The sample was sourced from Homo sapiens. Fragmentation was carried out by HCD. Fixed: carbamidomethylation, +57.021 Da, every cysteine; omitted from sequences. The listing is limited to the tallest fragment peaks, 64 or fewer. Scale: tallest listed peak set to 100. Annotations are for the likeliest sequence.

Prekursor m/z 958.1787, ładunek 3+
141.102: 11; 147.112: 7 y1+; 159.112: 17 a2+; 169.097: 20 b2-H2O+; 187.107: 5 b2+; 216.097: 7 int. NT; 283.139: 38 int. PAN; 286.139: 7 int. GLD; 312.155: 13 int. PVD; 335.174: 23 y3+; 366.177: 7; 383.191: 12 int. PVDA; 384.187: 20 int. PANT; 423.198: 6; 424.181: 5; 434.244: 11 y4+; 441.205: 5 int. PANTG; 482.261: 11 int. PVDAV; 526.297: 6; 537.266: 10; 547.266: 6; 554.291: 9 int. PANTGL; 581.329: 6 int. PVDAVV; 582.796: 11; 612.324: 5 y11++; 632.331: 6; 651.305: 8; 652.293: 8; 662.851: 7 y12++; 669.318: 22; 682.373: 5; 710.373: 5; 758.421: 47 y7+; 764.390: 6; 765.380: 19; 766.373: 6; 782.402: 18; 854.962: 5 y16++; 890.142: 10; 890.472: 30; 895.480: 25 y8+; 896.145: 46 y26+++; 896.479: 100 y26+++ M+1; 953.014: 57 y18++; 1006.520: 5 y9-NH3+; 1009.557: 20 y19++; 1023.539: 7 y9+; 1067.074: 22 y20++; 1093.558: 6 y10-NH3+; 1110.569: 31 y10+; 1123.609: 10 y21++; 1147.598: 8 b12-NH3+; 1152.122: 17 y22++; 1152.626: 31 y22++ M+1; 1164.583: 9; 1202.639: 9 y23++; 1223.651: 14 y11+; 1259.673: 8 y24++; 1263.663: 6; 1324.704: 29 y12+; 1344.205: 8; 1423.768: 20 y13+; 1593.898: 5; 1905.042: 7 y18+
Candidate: SVPANTGLDLPVDAVVTLSQHPNIVGMK (99%)
PTMs: none; Theoretical neutral mass: 2871.5164 Da; Precursor mass error: -0.8 ppm; Species: Homo sapiens; Precursor neutral mass: 2871.514 Da; Order not shown by the fragments: S1-V2, P3-A4, P11-V12, D13-V15, P22-I24, G26-M27